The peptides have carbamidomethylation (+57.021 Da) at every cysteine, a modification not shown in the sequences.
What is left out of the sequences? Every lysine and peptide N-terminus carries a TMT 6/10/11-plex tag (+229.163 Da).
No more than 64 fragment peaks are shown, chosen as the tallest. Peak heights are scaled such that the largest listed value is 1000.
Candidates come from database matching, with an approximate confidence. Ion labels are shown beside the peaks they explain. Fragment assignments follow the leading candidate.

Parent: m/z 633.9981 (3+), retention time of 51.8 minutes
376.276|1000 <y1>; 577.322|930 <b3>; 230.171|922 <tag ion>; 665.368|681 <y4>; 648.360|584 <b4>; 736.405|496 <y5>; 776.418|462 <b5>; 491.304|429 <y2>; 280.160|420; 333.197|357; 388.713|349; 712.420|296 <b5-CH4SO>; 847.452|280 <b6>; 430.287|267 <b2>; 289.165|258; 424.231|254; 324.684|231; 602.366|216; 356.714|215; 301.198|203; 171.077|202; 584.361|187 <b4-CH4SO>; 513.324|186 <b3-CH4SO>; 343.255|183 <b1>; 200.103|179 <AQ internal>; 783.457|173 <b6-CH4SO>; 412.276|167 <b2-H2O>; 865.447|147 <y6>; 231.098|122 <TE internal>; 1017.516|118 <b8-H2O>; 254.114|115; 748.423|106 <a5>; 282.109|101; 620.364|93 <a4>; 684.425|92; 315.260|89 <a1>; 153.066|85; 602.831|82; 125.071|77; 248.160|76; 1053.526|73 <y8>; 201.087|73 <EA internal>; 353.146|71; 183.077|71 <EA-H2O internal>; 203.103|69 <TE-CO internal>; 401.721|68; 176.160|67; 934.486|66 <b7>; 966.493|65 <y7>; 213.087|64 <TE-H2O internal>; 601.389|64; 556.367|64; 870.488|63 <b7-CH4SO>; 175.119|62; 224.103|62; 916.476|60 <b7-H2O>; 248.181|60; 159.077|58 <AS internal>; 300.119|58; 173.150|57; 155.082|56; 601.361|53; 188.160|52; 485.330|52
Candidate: LSM(+15.99)AQASTEASSDK (0.99)
Modifications: oxidation on M3
Elemental formula: C72[13C]8H136N18[15N]2O30S
Matched intensity: 68%
Bonds covered: 12 of 13
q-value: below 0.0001
Protein match: Protein-arginine deiminase type-2 (Padi2, Q08642)
Location: 87-100
Neutral mass: 1898.972 Da

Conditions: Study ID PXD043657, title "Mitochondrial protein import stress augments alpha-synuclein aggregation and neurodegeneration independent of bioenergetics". The sample analysed here came from Mus musculus. The sample: material: spinal cord, Triton X-100 insoluble fraction; extract: 0.5% Triton X-100 insoluble fraction. Protein cleavage by trypsin. What were the spectra measured on? Orbitrap Fusion Lumos.